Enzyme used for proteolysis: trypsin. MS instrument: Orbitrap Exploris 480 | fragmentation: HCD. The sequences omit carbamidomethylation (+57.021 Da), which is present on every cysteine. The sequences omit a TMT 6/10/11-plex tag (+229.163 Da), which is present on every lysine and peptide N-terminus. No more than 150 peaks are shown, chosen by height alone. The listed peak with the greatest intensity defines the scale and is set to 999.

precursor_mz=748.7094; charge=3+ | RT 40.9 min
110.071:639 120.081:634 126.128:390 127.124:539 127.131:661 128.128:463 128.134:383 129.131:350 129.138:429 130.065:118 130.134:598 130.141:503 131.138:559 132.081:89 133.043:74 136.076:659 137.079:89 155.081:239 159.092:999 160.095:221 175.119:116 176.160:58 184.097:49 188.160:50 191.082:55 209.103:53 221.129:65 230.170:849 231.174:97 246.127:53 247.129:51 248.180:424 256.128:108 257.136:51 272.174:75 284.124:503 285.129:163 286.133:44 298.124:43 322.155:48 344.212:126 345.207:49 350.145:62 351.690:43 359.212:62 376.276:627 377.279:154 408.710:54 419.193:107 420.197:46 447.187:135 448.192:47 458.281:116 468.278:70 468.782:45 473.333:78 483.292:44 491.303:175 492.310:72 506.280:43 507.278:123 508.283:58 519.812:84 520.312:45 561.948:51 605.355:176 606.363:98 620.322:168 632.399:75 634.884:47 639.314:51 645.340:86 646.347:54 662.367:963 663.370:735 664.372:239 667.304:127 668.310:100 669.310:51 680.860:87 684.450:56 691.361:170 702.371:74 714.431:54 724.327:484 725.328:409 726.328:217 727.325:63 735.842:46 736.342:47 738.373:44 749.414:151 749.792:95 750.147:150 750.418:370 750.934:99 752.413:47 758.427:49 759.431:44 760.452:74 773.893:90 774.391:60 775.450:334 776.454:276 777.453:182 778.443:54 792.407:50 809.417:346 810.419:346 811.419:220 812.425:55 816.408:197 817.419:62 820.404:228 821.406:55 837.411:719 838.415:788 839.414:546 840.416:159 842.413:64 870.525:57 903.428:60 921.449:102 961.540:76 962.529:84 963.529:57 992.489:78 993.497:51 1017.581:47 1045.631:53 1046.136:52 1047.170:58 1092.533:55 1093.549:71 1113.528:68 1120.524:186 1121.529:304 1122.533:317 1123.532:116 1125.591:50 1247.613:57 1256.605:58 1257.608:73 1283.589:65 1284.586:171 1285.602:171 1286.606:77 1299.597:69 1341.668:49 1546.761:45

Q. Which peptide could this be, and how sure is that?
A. NYCGLPGEYWLGNDK
Certainty: 0.99

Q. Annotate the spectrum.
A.
m/z 126.128: reporter
m/z 127.124: reporter
m/z 127.131: reporter
m/z 128.128: reporter
m/z 128.134: reporter
m/z 129.131: reporter
m/z 129.138: reporter
m/z 130.134: reporter
m/z 130.141: reporter
m/z 131.138: reporter
m/z 133.043: imm. C(cam)
m/z 136.076: imm. Y
m/z 137.079: imm. Y iso1
m/z 159.092: imm. W
m/z 160.095: imm. W iso1
m/z 230.170: intact tag
m/z 231.174: intact tag iso1
m/z 284.124: internal PGE
m/z 285.129: internal PGE iso1
m/z 286.133: internal PGE iso2
m/z 344.212: b1
m/z 376.276: y1
m/z 377.279: y1 iso1
m/z 447.187: internal PGEY
m/z 448.192: internal PGEY iso1
m/z 491.303: y2
m/z 492.310: y2 iso1
m/z 507.278: b2
m/z 508.283: b2 iso1
m/z 639.314: a3
m/z 645.340: y4-NH3
m/z 646.347: y4-NH3 iso1
m/z 662.367: y4
m/z 663.370: y4 iso1
m/z 664.372: y4 iso2
m/z 667.304: b3
m/z 668.310: b3 iso1
m/z 669.310: b3 iso2
m/z 724.327: b4
m/z 725.328: b4 iso1
m/z 726.328: b4 iso2
m/z 727.325: b4 iso3
m/z 758.427: y5-NH3
m/z 759.431: y5-NH3 iso1
m/z 775.450: y5
m/z 776.454: y5 iso1
m/z 777.453: y5 iso2
m/z 809.417: a5
m/z 810.419: a5 iso1
m/z 811.419: a5 iso2
m/z 812.425: a5 iso3
m/z 837.411: b5
m/z 961.540: y6
m/z 1092.533: a8
m/z 1120.524: b8
m/z 1283.589: b9

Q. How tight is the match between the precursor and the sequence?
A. The calculated m/z is 748.7102, so the error is -1.0 ppm.

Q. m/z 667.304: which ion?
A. At m/z 667.304 the ion is b3, which denotes the first 3 residues (NYC), charge 1+.